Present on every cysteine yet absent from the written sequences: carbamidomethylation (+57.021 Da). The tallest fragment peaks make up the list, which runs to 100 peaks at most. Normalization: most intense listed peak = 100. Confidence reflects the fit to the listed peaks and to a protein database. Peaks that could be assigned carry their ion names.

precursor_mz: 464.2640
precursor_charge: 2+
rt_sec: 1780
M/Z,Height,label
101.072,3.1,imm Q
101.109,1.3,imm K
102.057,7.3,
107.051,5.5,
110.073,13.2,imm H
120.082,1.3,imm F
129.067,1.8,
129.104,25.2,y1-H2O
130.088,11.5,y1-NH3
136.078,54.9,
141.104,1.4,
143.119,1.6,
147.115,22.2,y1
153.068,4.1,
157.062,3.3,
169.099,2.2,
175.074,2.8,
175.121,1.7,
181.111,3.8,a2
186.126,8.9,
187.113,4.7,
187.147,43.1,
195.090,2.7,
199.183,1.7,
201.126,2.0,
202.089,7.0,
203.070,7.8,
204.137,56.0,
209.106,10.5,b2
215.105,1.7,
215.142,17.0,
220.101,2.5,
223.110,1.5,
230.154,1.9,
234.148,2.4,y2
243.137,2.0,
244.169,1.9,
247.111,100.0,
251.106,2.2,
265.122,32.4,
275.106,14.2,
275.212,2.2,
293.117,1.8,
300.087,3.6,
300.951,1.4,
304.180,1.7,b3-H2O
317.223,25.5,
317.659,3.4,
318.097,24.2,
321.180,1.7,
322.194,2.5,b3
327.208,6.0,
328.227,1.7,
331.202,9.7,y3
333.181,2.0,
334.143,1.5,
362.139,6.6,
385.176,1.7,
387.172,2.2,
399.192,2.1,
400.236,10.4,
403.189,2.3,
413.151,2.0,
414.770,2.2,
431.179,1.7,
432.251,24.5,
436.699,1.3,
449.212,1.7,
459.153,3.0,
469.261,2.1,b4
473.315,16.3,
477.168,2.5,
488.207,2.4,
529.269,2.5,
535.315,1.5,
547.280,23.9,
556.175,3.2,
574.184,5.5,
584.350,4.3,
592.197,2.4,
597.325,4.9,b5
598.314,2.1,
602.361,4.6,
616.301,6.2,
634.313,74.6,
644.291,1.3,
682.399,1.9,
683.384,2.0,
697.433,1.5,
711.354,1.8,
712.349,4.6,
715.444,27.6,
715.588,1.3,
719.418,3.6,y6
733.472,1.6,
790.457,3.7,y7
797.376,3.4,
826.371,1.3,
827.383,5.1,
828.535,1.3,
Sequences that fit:
1. HAIFQPSK - 90%
Modified residues: none
Monoisotopic mass: 926.4974 Da
Precursor mass error: +17.3 ppm
Explained intensity: 14%
Bonds covered: 7 of 7
Protein: SNF2 helicase associated domain-containing protein (RAK27_05720, A0AAW9JRB4)
Protein positions: 312-319
Taxon: Carnobacterium maltaromaticum
Measured neutral mass: 926.513 Da

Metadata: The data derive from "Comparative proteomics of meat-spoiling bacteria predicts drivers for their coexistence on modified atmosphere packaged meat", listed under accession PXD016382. The sample: material: bacterial cells; medium: meat simulation medium; time: exponential growth phase. Enzyme: trypsin. The measurements used Q Exactive HF-X as the mass spectrometer and HCD for fragmentation.